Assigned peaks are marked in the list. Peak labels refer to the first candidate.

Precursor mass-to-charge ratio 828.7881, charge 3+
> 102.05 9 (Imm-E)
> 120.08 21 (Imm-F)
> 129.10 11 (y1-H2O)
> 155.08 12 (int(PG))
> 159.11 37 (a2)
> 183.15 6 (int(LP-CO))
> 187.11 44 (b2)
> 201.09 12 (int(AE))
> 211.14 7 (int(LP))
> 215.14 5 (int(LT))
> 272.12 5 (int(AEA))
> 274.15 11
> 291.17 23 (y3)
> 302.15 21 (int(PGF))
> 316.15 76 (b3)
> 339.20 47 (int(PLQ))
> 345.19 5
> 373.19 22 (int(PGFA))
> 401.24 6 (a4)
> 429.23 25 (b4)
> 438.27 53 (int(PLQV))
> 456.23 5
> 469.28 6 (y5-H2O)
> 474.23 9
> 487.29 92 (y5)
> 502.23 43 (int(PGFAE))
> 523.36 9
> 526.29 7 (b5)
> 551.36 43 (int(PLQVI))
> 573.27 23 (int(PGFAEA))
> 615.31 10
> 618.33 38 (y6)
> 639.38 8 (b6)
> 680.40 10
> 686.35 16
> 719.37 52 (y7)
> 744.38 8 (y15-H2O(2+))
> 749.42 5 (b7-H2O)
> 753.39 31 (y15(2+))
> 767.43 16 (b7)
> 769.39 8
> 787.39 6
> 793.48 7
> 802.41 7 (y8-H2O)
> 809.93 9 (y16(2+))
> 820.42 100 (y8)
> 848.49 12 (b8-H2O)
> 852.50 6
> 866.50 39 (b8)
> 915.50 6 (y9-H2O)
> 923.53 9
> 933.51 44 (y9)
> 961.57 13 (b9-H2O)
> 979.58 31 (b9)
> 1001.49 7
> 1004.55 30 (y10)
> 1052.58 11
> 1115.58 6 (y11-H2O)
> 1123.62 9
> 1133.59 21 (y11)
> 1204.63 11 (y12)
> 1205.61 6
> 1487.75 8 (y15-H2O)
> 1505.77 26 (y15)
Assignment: SVELPLQVIPGFAEALTTMPVGSK
Assignment confidence: 0.99
Modified residues: none
Mass error: +3.2 ppm
Matched intensity: 89%
Cleavages seen: 17 of 23
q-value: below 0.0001
Taxon: Akkermansia muciniphila
Observed mass: 2483.342 Da

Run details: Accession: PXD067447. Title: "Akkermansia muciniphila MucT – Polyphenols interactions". The sample was obtained from Akkermansia muciniphila ATCC BAA-835. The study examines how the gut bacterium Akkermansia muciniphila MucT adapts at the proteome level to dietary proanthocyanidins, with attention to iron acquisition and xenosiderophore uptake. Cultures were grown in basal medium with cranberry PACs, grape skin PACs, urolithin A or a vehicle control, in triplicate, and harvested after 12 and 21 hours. Sample details: strain: MucT (ATCC BAA-835); material: cells; medium: basal medium; treatment: vehicle control; time: 21 h. Protein cleavage by trypsin. The mass spectrometer used was Orbitrap Exploris 480, with HCD as the fragmentation method.